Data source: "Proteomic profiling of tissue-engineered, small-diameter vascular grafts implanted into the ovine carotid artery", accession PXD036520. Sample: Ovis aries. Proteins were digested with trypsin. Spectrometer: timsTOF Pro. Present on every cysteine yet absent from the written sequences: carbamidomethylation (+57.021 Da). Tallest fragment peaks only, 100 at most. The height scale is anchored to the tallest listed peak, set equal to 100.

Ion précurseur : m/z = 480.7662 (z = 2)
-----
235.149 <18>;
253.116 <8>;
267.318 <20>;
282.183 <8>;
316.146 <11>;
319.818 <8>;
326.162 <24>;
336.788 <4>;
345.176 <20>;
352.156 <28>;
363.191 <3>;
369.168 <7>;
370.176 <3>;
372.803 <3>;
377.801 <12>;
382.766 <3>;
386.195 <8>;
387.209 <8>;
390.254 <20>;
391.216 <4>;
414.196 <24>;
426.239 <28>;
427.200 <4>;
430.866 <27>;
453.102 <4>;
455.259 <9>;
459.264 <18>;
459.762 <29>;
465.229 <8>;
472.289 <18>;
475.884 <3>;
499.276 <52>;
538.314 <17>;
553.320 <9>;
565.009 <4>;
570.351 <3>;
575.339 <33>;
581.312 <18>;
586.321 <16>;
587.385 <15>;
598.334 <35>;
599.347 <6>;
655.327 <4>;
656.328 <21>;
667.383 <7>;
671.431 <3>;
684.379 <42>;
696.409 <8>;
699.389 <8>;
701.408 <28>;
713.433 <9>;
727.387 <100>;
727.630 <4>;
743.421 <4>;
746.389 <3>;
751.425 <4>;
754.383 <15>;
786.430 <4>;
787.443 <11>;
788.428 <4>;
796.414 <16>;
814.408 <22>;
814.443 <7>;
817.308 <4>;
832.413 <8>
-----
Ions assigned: 363.191 is y(3), 575.339 is y(5), 386.195 is b(2), 499.276 is b(3), 598.334 is b(4), 727.387 is b(5), 814.408 is b(6), 345.176 is y(3)-H2O, 713.433 is y(6)-H2O, 369.168 is b(2)-NH3, 581.312 is b(4)-NH3, 796.414 is b(6)-H2O, 570.351 is a(4), 699.389 is a(5)
Top candidate: [+43.0058]-WRLVESK (prob. 0.90)
PTMs: carbamylation on the N-terminus | Formula: C43H69N13O12 | Mass error: -1.1 ppm | Explained intensity: 36% | Cleavages seen: 5 of 6 | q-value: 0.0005 | Observed mass: 959.518 Da | Order not fixed by the main ion series: W1-R2